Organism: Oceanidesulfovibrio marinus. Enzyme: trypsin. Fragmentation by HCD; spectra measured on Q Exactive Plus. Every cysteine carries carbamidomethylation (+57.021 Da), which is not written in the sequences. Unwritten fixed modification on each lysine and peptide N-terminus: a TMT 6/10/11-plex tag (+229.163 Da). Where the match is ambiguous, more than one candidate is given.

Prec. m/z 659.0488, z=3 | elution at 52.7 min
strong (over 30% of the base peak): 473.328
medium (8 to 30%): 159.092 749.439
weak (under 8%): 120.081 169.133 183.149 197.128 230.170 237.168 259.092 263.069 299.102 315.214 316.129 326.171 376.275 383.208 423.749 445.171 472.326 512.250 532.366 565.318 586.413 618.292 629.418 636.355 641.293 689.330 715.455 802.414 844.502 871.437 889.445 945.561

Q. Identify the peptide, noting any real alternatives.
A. YTAAIPVWEELPK
Chance of being right: 0.99
Alternative assignments: none close

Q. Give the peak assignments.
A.
| m/z | ion |
|---|---|
| 376.28 | y1 |
| 473.33 | y2 |
| 237.17 | y2^2 |
| 586.41 | y3 |
| 715.46 | y4 |
| 844.50 | y5 |
| 565.32 | b3 |
| 636.36 | b4 |
| 749.44 | b5 |
| 945.56 | b7 |
| 169.13 | int PV-CO |
| 197.13 | int PV |
| 259.09 | int EE |
| 316.13 | int WE |
| 383.21 | int PVW |
| 445.17 | int WEE |
| 512.25 | int PVWE |
| 641.29 | int PVWEE |
| 159.09 | immonium W |
| 230.17 | intact tag |

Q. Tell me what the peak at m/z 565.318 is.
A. The m/z 565.318 peak is b3, meaning the first 3 residues (YTA), charge 1+.

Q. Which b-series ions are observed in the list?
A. b3, b4, b5 and b7.

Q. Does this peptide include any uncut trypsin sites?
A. No missed sites.

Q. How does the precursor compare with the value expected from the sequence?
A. theoretical_mz=659.0483; error=+0.7 ppm.